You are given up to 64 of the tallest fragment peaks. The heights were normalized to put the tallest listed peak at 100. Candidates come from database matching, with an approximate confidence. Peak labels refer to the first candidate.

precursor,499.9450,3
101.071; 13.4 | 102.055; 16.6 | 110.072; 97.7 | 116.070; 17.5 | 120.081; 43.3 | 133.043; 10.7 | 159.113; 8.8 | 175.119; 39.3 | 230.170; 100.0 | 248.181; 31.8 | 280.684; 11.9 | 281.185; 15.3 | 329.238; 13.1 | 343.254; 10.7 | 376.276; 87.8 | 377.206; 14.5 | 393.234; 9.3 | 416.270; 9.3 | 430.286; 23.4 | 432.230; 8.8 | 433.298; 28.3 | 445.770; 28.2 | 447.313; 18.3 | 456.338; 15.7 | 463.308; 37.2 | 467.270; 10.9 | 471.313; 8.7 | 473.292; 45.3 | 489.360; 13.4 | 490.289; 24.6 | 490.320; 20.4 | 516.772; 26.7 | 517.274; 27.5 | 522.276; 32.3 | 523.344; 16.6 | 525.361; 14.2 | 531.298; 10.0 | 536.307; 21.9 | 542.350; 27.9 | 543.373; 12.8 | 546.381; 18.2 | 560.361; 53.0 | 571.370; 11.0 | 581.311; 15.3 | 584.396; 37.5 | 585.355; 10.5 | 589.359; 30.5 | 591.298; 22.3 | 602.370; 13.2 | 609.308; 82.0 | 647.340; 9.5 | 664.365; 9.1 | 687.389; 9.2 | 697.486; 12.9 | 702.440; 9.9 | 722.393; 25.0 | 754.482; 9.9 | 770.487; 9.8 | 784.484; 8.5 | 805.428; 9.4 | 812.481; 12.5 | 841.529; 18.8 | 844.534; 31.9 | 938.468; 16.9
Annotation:
376.276,y1
463.308,y2
560.361,y3
280.684,y3^2
393.234,b1
522.276,b2
609.308,b3
722.393,b4
938.468,b6
542.350,y3-H2O
591.298,b3-H2O
805.428,b5-H2O
581.311,a3
102.055,imm E
230.170,intact tag
Possible peptides:
  [+229.1629]-YESLTDPSK[+229.1629] (99%)
Modifications: a TMT 6/10/11-plex tag on the N-terminus and a TMT 6/10/11-plex tag on K9; Chemical formula: C61[13C]8H110N12[15N]2O22; Error: +0.2 ppm; Bonds covered: 7 of 8; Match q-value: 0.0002

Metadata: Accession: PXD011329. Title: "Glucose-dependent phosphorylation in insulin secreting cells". Derived from Rattus norvegicus. Sample conditions: strain: INS-1E; material: cell lysate; medium: Krebs-Ringer bicarbonate HEPES buffer; multiplexed conditions: high glucose 16.7 mM and low glucose 2.5 mM at 5, 30 and 60 min. Proteins were proteolysed with trypsin. MS/MS acquired on LTQ Orbitrap Elite.